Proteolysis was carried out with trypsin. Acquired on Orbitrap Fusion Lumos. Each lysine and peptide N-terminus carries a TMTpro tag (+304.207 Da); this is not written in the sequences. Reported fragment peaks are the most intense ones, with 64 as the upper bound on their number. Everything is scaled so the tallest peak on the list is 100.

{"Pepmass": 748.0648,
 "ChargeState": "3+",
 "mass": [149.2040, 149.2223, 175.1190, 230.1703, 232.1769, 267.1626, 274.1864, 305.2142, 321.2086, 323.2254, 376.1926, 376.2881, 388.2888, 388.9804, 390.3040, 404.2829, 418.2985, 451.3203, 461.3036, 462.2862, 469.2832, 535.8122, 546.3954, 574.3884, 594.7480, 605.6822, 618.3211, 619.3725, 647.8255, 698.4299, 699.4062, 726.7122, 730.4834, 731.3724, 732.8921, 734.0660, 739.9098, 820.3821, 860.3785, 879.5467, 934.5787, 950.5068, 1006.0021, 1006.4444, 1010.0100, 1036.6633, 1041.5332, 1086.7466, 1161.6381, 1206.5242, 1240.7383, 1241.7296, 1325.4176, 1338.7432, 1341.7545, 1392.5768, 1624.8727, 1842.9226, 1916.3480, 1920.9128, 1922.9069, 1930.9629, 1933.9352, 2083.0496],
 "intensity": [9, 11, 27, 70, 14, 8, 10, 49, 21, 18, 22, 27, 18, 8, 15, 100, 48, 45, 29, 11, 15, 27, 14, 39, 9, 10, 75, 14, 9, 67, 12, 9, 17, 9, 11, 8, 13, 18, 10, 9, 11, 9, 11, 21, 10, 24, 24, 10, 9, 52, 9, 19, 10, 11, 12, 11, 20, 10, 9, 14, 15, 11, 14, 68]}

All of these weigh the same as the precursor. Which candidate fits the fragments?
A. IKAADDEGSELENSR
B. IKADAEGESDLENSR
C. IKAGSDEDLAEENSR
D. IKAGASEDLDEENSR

It is B, IKADAEGESDLENSR. How many b and y ions does each candidate match? 6 for A, 10 for B, 4 for C and 4 for D.

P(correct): 0.99
Explained peaks: {"y1": 175.1190, "y3": 376.1926, "y5": 618.3211, "y7": 820.3821, "y9": 1006.4444, "y11": 1206.5242, "y13": 1392.5768, "b1": 418.2985, "b4": 1036.6633, "b10": 1624.8727, "a1": 390.3040, "internal KAD": 619.3725, "cleaved tag": 305.2142}